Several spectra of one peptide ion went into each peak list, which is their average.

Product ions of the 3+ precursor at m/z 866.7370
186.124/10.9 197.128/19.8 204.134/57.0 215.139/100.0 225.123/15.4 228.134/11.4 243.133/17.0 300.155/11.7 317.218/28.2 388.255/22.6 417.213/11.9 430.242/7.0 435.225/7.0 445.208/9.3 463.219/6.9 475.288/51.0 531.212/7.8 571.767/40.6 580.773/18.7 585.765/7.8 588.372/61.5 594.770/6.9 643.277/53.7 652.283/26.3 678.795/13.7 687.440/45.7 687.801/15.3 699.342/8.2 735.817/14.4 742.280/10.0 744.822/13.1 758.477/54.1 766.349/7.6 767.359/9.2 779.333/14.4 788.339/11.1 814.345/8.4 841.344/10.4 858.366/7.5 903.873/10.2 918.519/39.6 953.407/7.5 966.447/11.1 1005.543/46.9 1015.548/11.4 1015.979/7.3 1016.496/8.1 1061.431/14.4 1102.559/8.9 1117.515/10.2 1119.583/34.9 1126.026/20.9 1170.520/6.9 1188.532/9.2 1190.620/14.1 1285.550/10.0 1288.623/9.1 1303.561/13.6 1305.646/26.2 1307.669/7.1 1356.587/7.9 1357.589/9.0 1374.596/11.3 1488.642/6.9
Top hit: EIGYVHSDM(cam)GFDANSC(cam)AVLSAIGK (80%); alternatively EIGYVH(cam)SDMGFDANSC(cam)AVLSAIGK (15%); alternatively EIGYVHSD(cam)MGFDANSC(cam)AVLSAIGK (5%)
Protein: S-adenosylmethionine synthase (metK, P0A817)
Organism: Escherichia coli
Marked peaks, assuming the first: 186.124 y(2)-H2O, 204.134 y(2), 215.139 a(2), 225.123 b(2)-H2O, 243.133 b(2), 300.155 b(3), 317.218 y(3), 388.255 y(4), 435.225 a(4), 445.208 b(4)-H2O, 463.219 b(4), 475.288 y(5), 588.372 y(6), 687.440 y(7), 699.342 b(6), 758.477 y(8), 1005.543 y(10), 1102.559 y(11)-NH3, 1119.583 y(11), 1190.620 y(12), 1288.623 y(13)-NH3, 1305.646 y(13)

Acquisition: Sample organism: Escherichia coli. Fragmentation by HCD.